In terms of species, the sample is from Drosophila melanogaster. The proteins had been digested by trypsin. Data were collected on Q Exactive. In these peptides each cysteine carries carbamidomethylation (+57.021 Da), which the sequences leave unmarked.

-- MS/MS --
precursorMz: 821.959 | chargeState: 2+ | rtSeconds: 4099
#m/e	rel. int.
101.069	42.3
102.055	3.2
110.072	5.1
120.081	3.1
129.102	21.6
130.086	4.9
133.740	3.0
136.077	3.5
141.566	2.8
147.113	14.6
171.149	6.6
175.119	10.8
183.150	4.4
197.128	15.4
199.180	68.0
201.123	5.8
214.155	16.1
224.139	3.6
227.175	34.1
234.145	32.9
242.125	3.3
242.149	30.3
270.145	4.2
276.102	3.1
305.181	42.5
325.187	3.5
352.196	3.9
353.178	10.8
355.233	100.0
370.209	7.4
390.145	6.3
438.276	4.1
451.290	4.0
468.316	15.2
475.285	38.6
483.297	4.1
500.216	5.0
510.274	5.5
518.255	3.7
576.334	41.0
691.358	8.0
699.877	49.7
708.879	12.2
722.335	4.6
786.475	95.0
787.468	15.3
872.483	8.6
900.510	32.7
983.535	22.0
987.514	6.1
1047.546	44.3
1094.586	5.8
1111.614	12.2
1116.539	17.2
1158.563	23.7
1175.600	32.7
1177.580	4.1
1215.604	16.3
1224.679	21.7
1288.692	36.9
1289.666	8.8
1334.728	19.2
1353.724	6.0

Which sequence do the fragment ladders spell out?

The precursor, m/z 821.959 with charge state 2+, has neutral mass 1641.903 Da.

Here is the y series, read from the C-terminus and starting from water plus a proton (19.018):
y1 147.113: +128.095 = K
y2 234.145: +87.032 = S
y3 305.181: +71.036 = A
y5 475.285: +170.104 = possibly A + V, or G + L/I
y6 576.334: +101.049 = T
y8 786.475: +210.141 = possibly L/I + P
y9 900.510: +114.035 = N
y10 1047.546: +147.036 = M(+15.99)
y11 1175.600: +128.054 = Q
y12 1288.692: +113.092 = L/I
Remainder from the last y ion to MH+: 354.22 = a gap, not read here

b ladder as read from the N-terminus, with a proton (1.007) as the base:
b2 227.175: +226.168 = possibly L/I + L/I
b3 355.233: +128.058 = Q
b4 468.316: +113.083 = L/I

What the steps support is {226.168}QLQM(+15.99)N{210.141}T{170.104}ASK; they leave the rest open. L stands for leucine or isoleucine, which have the same mass.

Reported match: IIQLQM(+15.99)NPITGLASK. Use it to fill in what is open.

Gap 226.168 -> II (226.168)
Gap 210.141 -> PI (210.137)
Gap 170.104 -> GL (170.106)
Whole peptide: calculated 1641.912 Da, measured 1641.903.

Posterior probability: 90%
Marked peaks: y1 = 147.113 | y2 = 234.145 | y3 = 305.181 | y5 = 475.285 | y6 = 576.334 | y8 = 786.475 | y9 = 900.510 | y10 = 1047.546 | y11 = 1175.600 | y12 = 1288.692 | y13^2+ = 708.879 | b2 = 227.175 | b3 = 355.233 | b4 = 468.316 | y1-H2O = 129.102 | y1-NH3 = 130.086 | y11-CH4SO = 1111.614 | y13-H2O^2+ = 699.877 | b4-NH3 = 451.290 | a2 = 199.180 | int. IQ-CO = 214.155 | int. IQ = 242.149 | int. QM(+15.99) = 276.102 | int. NPI = 325.187 | int. QLQ = 370.209 | int. QM(+15.99)N = 390.145 | immonium Q = 101.069